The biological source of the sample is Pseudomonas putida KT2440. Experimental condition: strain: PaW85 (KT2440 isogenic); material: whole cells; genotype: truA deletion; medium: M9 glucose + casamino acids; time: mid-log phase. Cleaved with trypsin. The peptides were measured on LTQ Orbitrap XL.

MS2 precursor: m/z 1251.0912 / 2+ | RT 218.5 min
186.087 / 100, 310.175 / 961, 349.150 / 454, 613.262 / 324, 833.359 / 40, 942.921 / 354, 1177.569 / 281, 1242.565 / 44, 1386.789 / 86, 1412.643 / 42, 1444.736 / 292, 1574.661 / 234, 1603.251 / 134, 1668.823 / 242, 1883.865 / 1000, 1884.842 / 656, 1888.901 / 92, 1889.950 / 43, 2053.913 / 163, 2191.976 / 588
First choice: ANYVGLPC[Carbamidomethyl]VDRYIFGYGMDYK - fairly high, 90%
Mods: carbamidomethylation on C8
Share of listed intensity explained: 66%
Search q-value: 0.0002
From protein: Hypoxanthine-guanine phosphoribosyltransferase (PP_0747, Q88PV1)
Position in protein: 150-170
Species: Pseudomonas putida
Residues whose order the peaks leave open: A1-N2, G5-L6, P7-D10, R11-F14, G15-Y16, G17-D19, Y20-K21
Annotated peaks:
* 186.09 = b2
* 310.18 = y2
* 349.15 = b3
* 613.26 = y5
* 833.36 = y7
* 1242.57 = precursor-NH3(2+)
* 1412.64 = y11
* 1668.82 = b14
* 1883.87 = y15
* 1888.90 = b16
* 2053.91 = y17
* 2191.98 = b19